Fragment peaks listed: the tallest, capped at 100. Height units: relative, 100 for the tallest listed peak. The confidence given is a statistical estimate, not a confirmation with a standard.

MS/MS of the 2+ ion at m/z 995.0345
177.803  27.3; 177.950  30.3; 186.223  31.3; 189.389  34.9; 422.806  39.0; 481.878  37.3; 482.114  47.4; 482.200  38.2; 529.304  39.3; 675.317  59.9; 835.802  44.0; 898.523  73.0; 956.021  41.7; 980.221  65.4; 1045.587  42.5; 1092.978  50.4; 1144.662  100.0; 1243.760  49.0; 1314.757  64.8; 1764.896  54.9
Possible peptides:
1. MTNTNLAVVFGPNLLWAK, probability 60%
Precursor neutral mass: 1988.054 Da
Assigned peaks:
- 675.32: b6
- 898.52: y8
- 1045.59: y9
- 1144.66: y10
- 1314.76: y12

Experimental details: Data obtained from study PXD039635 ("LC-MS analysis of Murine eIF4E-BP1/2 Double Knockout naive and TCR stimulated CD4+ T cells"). Origin (species): Mus musculus. The enzyme used for digestion was trypsin. Instrument: Orbitrap Fusion.